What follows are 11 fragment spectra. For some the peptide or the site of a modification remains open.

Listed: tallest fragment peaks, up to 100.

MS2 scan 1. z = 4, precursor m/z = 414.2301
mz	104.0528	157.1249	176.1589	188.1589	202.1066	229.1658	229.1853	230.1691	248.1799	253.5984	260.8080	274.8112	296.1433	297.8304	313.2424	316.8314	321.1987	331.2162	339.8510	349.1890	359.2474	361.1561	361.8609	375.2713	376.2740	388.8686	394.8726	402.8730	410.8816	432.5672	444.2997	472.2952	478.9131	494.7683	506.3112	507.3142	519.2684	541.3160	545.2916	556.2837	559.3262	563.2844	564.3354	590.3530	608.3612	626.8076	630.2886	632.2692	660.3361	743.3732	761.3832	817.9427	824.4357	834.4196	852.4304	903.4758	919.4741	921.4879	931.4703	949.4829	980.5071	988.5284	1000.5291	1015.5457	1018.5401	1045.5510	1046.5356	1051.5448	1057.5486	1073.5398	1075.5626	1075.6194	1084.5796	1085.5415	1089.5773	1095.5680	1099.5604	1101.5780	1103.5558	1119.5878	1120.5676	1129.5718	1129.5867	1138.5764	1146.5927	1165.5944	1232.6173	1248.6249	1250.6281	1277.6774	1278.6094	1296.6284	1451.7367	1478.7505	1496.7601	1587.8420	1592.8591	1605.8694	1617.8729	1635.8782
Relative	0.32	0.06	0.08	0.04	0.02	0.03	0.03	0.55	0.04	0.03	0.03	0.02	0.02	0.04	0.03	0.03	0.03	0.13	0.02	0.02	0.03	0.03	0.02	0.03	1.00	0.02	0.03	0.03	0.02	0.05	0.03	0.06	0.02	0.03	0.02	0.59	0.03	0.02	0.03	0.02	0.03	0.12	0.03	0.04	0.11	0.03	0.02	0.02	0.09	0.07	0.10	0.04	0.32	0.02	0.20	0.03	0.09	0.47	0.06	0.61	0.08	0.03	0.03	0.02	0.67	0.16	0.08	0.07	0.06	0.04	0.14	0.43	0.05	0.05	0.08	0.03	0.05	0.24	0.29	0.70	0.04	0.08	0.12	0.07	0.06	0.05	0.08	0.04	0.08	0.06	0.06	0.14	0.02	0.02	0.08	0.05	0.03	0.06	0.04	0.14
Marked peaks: no assignments
Hits: no confident match

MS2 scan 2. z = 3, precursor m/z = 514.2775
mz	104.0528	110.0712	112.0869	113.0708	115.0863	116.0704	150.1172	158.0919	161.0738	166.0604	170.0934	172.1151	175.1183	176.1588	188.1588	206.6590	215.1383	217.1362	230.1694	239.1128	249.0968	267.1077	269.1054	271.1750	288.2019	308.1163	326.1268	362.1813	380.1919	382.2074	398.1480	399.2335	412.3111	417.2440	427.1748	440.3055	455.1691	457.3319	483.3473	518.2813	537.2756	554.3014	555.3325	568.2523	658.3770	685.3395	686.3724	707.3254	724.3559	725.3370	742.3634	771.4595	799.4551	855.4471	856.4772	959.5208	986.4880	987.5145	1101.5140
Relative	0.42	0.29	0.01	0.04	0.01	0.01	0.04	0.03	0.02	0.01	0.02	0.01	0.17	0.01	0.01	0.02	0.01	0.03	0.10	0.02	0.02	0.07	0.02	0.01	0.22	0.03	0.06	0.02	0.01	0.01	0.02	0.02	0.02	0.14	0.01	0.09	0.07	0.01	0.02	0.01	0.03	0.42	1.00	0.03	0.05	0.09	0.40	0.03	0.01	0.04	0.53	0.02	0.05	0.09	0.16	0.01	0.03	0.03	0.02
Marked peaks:
175.1183: y1 +R
288.2019: y2 +L
417.2440: y3 +E
554.3014: y4 +H
685.3395: y5 +M
742.3634: y6 +G
855.4471: y7 +I
986.4880: y8 +M
1101.5140: y9 +D
440.3055: b2 +[+229.1629]-PL
555.3325: b3 +D
686.3724: b4 +M
799.4551: b5 +I
856.4772: b6 +G
987.5145: b7 +M
158.0919: y1-NH3
271.1750: y2-NH3
399.2335: y3-H2O
537.2756: y4-NH3
724.3559: y6-H2O
725.3370: y6-NH3
412.3111: a2
658.3770: a4
771.4595: a5
959.5208: a7
239.1128: internal-HE-CO
249.0968: internal-HE-H2O
267.1077: internal-HE
269.1054: internal-MH
326.1268: internal-GMH
362.1813: internal-HEL-H2O
380.1919: internal-HEL
398.1480: internal-MHE
455.1691: internal-GMHE
104.0528: immonium M
110.0712: immonium H
112.0869: immonium R-NH3
230.1694: tag ion
Hits:
1) [+229.1629]-PLDMIGMHELR	99%
Modified residues: a TMT 6/10/11-plex tag on the N-terminus | Molecular formula: C64[13C]4H114N17[15N]O18S2 | Mass error: +0.1 ppm | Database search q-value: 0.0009 | Protein: EGF-like domain-containing protein (NEMVEDRAFT_v1g216821, A7SSL3)

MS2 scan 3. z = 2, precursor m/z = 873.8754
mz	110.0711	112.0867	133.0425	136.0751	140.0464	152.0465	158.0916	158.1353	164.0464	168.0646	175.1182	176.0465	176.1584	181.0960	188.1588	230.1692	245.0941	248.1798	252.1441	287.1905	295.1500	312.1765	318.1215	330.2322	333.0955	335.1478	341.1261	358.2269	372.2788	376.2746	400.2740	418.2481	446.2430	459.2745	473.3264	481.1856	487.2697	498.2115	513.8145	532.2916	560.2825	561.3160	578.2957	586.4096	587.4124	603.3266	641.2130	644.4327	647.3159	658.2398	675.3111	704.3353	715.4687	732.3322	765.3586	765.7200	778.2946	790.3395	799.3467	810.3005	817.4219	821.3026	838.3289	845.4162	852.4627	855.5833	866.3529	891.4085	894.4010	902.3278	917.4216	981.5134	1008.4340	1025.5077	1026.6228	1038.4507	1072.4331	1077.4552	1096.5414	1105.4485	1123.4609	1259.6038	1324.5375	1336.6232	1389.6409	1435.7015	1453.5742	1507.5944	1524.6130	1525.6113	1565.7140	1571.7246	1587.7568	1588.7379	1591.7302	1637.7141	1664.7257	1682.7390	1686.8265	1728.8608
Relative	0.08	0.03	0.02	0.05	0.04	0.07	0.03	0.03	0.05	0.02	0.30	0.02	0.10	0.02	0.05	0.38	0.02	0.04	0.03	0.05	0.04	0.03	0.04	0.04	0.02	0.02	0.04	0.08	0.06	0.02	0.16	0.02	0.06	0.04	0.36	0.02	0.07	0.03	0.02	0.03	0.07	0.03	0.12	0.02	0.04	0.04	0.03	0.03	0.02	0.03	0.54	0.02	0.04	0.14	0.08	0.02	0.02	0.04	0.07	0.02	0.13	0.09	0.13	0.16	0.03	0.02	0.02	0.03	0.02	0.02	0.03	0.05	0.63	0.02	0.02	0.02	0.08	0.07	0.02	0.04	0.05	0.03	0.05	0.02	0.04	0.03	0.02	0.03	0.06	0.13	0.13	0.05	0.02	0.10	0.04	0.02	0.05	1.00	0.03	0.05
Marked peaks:
175.1182: y1 +R
335.1478: y2 +C[+57.0215]
498.2115: y3 +Y
658.2398: y4 +C[+57.0215]
902.3278: y6 +PM[+15.9949]
1072.4331: y8 +GI
446.2430: b2 +[+229.1629]-ES
560.2825: b3 +N
675.3111: b4 +N[+0.9840]
732.3322: b5 +G
845.4162: b6 +I
158.0916: y1-NH3
318.1215: y2-NH3
481.1856: y3-NH3
641.2130: y4-NH3
838.3289: y6-CH4SO
1008.4340: y8-CH4SO
1123.4609: y9-CH4SO
1324.5375: y11-CH4SO
1025.5077: b8-CH4SO
418.2481: a2
532.2916: a3
647.3159: a4
704.3353: a5
817.4219: a6
112.0867: immonium R-NH3
133.0425: immonium C(cam)
136.0751: immonium Y
230.1692: tag ion
Hits:
1) [+229.1629]-ESNN[+0.9840]GIPM[+15.9949]C[+57.0215]YC[+57.0215]R	75%
2) [+229.1629]-ESNN[+0.9840]GIP[+15.9949]MC[+57.0215]YC[+57.0215]R	25%
Protein: Anaphylatoxin-like domain-containing protein (NEMVEDRAFT_v1g202815, A7RVN3)

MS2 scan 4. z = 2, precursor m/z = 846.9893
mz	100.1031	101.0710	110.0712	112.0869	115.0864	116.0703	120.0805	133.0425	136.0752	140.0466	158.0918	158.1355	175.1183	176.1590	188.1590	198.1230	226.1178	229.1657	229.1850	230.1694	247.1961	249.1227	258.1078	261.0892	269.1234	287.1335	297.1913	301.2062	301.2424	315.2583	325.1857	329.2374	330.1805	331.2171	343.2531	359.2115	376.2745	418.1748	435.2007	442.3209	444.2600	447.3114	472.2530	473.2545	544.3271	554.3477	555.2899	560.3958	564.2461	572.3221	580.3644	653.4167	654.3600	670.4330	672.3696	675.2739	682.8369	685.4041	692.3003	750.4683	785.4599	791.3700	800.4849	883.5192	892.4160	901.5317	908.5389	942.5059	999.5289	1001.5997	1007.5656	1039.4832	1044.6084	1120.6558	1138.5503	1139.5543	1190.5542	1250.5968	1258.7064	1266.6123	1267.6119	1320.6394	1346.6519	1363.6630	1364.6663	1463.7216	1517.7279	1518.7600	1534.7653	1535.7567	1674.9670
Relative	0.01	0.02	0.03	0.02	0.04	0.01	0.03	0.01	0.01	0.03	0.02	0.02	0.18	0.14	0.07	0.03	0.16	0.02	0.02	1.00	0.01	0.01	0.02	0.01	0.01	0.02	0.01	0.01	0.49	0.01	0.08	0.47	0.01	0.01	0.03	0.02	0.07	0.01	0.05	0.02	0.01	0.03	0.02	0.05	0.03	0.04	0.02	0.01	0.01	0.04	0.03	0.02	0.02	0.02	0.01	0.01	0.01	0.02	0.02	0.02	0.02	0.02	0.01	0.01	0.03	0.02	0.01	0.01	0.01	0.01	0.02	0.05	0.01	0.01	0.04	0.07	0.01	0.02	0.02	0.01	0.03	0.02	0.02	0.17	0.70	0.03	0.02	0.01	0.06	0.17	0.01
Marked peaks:
376.2745: y1 +K[+229.1629]
580.3644: y3 +GF
750.4683: y5 +GI
1007.5656: y8 +GAE
1120.6558: y9 +L
359.2115: b1 +[+229.1629]-E
473.2545: b2 +N
572.3221: b3 +V
685.4041: b4 +L
942.5059: b7 +GAE
999.5289: b8 +G
555.2899: b3-NH3
331.2171: a1
544.3271: a3
120.0805: immonium F
230.1694: tag ion
Hits:
1) [+229.1629]-ENVLGAEGIGFK[+229.1629] isolated at M+1	80%

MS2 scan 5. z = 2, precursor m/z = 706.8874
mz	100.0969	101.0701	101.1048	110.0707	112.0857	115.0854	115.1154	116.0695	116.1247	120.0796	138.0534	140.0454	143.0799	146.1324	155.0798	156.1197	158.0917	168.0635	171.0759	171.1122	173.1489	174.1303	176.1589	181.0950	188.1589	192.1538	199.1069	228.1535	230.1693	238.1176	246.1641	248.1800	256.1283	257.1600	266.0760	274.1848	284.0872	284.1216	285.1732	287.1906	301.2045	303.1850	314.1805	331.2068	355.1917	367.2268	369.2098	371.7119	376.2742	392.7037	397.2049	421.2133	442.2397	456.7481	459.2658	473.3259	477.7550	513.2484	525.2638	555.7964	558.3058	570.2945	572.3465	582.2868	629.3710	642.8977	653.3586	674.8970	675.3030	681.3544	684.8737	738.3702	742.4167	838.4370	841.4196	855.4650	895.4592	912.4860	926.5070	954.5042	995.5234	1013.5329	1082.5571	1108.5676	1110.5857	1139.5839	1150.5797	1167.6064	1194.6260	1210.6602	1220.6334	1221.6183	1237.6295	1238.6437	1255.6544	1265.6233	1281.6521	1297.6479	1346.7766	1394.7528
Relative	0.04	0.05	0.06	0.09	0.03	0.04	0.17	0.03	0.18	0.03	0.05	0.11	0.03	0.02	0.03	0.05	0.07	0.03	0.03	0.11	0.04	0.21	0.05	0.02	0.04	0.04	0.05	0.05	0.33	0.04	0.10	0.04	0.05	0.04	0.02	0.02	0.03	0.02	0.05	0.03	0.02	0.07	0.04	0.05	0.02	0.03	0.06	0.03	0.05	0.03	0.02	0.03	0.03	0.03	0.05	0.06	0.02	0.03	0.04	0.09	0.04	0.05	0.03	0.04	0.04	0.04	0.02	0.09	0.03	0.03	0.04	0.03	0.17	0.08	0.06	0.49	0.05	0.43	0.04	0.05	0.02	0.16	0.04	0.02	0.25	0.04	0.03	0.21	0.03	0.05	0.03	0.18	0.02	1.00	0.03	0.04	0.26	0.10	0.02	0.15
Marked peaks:
274.1848: y2 +VR
331.2068: y3 +G
459.2658: y4 +Q
572.3465: y5 +L
629.3710: y6 +G
742.4167: y7 +P[+15.9949]
371.7119: y7++
855.4650: y8 +P[+15.9949]
912.4860: y9 +G
456.7481: y9++
1013.5329: y10 +T
287.1906: b1 +[+229.1629]-G
558.3058: b4 +P[+15.9949]TG
841.4196: b7 +P[+15.9949]P[+15.9949]G
954.5042: b8 +L
1082.5571: b9 +Q
1139.5839: b10 +G
1238.6437: b11 +V
158.0917: y1-NH3
257.1600: y2-NH3
314.1805: y3-NH3
442.2397: y4-NH3
838.4370: y8-NH3
895.4592: y9-NH3
995.5234: y10-H2O
1108.5676: y11-H2O
1220.6334: b11-H2O
1221.6183: b11-NH3
926.5070: a8
1210.6602: a11
143.0799: internal-GP[+15.9949]-CO
171.0759: internal-GP[+15.9949]
171.1122: internal-GL
284.1216: internal-GP[+15.9949]P[+15.9949]
397.2049: internal-P[+15.9949]P[+15.9949]GL
525.2638: internal-P[+15.9949]P[+15.9949]GLQ
582.2868: internal-P[+15.9949]P[+15.9949]GLQG
101.0701: immonium Q
112.0857: immonium R-NH3
230.1693: tag ion
Hits:
1) [+229.1629]-GP[+15.9949]TGP[+15.9949]P[+15.9949]GLQGVR	25%

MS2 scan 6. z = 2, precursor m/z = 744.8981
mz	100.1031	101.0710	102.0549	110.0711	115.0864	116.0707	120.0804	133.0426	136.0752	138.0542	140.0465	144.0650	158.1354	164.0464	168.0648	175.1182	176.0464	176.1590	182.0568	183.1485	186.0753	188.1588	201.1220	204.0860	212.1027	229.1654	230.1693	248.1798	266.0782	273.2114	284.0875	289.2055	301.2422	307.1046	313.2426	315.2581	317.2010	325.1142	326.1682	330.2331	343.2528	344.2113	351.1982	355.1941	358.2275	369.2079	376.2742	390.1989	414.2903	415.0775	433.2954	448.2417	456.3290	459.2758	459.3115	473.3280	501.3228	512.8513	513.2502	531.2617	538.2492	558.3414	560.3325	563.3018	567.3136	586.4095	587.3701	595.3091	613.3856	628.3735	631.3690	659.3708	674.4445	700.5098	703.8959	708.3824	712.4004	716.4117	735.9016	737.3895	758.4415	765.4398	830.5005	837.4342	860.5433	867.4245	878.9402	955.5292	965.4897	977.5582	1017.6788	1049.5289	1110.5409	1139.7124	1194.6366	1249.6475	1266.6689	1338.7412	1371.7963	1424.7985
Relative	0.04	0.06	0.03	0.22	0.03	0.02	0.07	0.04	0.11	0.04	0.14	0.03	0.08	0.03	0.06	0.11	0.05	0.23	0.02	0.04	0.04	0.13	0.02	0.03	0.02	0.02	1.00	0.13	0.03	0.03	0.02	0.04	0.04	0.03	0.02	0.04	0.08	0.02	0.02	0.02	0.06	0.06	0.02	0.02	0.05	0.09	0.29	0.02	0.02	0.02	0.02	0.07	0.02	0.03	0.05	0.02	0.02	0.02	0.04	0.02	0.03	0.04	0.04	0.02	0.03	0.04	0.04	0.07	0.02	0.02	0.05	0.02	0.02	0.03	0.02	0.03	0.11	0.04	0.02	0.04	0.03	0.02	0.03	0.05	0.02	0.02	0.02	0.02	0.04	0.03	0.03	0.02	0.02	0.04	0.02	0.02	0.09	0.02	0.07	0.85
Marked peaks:
376.2742: y1 +K[+229.1629]
317.2010: b1 +[+229.1629]-S
448.2417: b2 +M
595.3091: b3 +F
837.4342: b5 +LE
965.4897: b6 +Q
459.3115: y2-CH4SO
587.3701: y3-CH4SO
716.4117: y4-CH4SO
289.2055: a1
567.3136: a3
712.4004: precursor-CH4SO++
101.0710: immonium Q
102.0549: immonium E
120.0804: immonium F
230.1693: tag ion
Hits:
1) [+229.1629]-SMFLEQM[+15.9949]K[+229.1629] isolated at M+1	85%
Modified residues: a TMT 6/10/11-plex tag on the N-terminus, oxidation on M7 and a TMT 6/10/11-plex tag on K8 | Molecular formula: C60[13C]8H112N12[15N]2O18S2 | Protein: W2 domain-containing protein (NEMVEDRAFT_v1g241916, A7S047)

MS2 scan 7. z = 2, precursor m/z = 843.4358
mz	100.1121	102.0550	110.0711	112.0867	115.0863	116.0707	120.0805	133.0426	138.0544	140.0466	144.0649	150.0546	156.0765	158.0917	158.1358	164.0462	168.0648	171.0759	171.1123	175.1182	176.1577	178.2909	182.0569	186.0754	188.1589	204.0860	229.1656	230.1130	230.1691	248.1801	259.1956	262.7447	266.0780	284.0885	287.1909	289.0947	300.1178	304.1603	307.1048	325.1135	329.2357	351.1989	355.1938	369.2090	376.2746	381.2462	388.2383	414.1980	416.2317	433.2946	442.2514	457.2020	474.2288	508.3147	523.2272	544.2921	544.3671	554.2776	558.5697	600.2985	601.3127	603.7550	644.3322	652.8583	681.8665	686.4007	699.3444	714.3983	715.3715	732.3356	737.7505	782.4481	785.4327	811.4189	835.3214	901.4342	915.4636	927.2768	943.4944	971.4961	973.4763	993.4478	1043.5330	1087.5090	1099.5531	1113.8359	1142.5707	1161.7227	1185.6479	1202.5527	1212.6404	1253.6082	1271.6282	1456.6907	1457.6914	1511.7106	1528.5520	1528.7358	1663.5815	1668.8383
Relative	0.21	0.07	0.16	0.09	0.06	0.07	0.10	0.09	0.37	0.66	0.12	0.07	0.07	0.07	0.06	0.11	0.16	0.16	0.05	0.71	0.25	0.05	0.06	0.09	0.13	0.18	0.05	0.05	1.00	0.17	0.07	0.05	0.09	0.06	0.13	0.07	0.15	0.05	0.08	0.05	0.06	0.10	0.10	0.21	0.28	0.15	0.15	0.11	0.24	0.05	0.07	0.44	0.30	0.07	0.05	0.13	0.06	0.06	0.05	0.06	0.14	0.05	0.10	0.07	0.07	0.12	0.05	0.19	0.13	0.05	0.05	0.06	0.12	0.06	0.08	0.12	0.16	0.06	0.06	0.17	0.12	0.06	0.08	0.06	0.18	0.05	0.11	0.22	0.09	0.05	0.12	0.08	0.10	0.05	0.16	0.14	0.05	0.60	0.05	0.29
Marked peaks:
175.1182: y1 +R
304.1603: y2 +E
474.2288: y4 +P[+15.9949]G
644.3322: y6 +GL
715.3715: y7 +A
901.4342: y9 +GE
1142.5707: y12 +GLA
287.1909: b1 +[+229.1629]-G
416.2317: b2 +E
544.2921: b3 +Q
601.3127: b4 +G
714.3983: b5 +L
785.4327: b6 +A
971.4961: b8 +GE
1099.5531: b10 +AG
1212.6404: b11 +L
158.0917: y1-NH3
457.2020: y4-NH3
414.1980: y8-NH3++
1253.6082: y13-NH3
259.1956: a1
388.2383: a2
686.4007: a5
300.1178: internal-P[+15.9949]GE
355.1938: internal-AGLP[+15.9949]
102.0550: immonium E
112.0867: immonium R-NH3
230.1691: tag ion
Hits:
1) [+229.1629]-GEQGLAGEAGLP[+15.9949]GER	75%

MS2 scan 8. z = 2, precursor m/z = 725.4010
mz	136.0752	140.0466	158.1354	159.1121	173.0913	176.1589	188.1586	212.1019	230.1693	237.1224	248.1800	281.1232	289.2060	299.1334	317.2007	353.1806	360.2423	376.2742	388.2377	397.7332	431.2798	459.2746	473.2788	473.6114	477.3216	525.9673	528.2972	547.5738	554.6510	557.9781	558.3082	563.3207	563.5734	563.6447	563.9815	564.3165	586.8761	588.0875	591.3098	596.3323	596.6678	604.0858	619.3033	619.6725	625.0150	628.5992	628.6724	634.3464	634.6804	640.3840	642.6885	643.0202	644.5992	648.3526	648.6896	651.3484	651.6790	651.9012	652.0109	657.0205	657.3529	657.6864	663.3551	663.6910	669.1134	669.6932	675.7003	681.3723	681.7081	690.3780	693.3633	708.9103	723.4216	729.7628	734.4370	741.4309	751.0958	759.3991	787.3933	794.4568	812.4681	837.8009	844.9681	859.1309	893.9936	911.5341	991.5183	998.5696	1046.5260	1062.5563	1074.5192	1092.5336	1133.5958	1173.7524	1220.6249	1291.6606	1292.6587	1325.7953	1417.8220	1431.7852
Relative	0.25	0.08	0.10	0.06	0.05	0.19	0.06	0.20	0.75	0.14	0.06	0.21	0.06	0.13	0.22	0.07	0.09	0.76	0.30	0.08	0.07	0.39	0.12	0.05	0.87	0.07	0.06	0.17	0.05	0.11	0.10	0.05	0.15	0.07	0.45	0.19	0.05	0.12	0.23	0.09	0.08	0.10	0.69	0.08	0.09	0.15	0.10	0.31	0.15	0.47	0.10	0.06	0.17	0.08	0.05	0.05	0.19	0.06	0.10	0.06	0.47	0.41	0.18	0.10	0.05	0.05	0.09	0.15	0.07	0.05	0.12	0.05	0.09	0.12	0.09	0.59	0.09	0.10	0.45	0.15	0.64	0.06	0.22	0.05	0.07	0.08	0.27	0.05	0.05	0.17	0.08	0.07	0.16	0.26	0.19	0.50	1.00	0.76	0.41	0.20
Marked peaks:
376.2742: y1 +K[+229.1629]
734.4370: y4 +APW[+3.9949]
991.5183: y6 +C[+57.0215]P
1062.5563: y7 +A
1133.5958: y8 +A
317.2007: b1 +[+229.1629]-S
388.2377: b2 +A
459.2746: b3 +A
619.3033: b4 +C[+57.0215]
787.3933: b6 +PA
1074.5192: b8 +PW[+3.9949]
289.2060: a1
360.2423: a2
431.2798: a3
591.3098: a4
759.3991: a6
1046.5260: a8
230.1693: tag ion
Hits:
1) [+229.1629]-SAAC[+57.0215]PAPW[+3.9949]K[+229.1629]	90%
Modified residues: a TMT 6/10/11-plex tag on the N-terminus, carbamidomethylation on C4, oxidation to kynurenine on W8 and a TMT 6/10/11-plex tag on K9 | Molecular formula: C59[13C]8H106N14[15N]2O17S | Mass error: +1.6 ppm | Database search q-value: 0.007 | Protein: WAP domain-containing protein (NEMVEDRAFT_v1g113727, A7SCV5)

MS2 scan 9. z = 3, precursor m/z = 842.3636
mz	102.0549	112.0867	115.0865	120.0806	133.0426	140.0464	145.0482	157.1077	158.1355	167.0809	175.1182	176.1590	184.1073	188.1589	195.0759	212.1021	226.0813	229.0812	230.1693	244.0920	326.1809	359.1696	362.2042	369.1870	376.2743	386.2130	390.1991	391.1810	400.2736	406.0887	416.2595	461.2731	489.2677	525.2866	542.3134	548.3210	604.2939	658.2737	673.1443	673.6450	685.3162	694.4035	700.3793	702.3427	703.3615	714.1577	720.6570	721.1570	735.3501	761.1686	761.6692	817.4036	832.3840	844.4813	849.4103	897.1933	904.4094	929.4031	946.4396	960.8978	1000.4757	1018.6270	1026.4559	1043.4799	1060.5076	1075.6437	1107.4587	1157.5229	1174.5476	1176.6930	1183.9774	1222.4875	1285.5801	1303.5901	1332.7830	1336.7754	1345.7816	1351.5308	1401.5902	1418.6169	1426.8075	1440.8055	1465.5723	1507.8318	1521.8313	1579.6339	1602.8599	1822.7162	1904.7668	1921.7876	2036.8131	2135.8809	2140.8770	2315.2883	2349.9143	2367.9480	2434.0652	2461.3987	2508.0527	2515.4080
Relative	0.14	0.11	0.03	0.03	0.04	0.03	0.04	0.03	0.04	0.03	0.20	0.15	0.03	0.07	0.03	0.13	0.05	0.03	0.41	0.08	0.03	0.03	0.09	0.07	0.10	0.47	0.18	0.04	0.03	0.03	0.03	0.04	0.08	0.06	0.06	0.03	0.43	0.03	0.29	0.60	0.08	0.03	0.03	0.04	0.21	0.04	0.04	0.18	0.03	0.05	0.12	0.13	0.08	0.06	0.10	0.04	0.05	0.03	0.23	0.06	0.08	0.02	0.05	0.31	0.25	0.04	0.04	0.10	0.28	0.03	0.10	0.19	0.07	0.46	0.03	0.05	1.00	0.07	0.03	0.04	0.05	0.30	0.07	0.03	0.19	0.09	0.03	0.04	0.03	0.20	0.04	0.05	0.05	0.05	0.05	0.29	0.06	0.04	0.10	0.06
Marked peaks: no assignments
Hits: not identified

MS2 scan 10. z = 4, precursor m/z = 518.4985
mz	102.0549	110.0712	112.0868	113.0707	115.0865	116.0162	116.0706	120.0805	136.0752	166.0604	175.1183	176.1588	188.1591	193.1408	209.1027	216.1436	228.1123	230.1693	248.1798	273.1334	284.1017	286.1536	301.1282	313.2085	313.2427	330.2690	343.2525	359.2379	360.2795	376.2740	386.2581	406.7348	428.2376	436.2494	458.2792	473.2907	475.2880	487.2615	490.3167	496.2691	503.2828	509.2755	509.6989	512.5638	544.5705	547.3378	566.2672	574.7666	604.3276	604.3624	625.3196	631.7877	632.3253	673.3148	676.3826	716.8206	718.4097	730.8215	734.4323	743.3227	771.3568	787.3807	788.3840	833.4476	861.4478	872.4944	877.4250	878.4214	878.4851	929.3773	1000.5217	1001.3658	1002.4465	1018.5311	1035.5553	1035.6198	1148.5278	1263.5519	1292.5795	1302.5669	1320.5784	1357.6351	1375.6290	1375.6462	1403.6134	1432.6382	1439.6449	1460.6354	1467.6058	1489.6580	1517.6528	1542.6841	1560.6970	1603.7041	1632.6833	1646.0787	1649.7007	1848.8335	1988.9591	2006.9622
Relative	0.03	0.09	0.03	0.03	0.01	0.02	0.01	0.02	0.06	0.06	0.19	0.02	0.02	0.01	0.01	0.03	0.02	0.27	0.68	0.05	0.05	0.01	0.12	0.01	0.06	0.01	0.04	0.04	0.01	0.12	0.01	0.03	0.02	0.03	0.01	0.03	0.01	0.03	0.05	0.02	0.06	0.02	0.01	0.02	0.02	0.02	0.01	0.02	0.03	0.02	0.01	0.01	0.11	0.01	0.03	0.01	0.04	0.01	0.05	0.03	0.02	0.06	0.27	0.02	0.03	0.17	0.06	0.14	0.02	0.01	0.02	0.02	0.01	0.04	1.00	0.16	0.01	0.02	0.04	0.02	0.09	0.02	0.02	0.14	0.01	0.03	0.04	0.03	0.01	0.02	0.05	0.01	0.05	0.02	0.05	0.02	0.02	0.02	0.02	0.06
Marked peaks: no assignments
Hits: no confident match

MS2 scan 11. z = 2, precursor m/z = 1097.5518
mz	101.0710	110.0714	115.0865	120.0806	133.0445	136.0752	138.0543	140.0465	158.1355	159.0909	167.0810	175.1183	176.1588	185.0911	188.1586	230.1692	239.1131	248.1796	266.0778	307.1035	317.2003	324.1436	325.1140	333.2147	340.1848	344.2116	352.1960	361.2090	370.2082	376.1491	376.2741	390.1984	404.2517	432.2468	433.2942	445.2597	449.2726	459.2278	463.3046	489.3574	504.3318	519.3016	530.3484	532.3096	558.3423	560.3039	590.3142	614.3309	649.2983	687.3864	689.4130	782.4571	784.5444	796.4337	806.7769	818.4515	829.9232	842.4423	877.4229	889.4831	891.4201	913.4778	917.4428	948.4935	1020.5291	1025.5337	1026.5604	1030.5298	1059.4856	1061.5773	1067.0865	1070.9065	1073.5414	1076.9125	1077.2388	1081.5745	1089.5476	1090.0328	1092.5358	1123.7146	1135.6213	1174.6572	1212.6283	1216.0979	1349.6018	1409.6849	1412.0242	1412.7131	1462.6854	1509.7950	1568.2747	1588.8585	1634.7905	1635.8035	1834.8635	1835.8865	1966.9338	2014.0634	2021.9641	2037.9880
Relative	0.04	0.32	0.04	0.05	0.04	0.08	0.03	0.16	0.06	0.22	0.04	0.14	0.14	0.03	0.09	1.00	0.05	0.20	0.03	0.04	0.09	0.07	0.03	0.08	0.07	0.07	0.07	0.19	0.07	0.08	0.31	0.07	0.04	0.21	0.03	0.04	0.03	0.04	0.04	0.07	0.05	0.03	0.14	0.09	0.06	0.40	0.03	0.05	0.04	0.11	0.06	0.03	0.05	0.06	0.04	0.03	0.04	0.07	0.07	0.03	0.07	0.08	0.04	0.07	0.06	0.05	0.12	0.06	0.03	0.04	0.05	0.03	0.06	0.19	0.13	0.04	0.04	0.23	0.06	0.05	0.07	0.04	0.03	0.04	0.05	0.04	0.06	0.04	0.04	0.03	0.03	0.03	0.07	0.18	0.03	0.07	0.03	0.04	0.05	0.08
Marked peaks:
175.1183: y1 +R
796.4337: y6
1135.6213: y9 +PLE
1409.6849: y11 +NC[+57.0215]
1634.7905: y13 +PQ
917.4428: y15++ +AQ
361.2090: b1 +[+229.1629]-M
432.2468: b2 +A
560.3039: b3 +Q
1059.4856: b7
333.2147: a1
404.2517: a2
532.3096: a3
101.0710: immonium Q
136.0752: immonium Y
230.1692: tag ion
Hits:
1) [+229.1629]-MAQPQNC[+57.0215]PLEIYTIMR	65%

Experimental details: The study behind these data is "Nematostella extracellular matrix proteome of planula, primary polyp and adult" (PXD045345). The sample under study is from Nematostella vectensis. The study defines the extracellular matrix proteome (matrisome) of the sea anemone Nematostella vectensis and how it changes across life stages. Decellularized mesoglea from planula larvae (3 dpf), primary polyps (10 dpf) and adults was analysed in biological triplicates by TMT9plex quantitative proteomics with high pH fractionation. Digested with trypsin. Instrument | Q Exactive.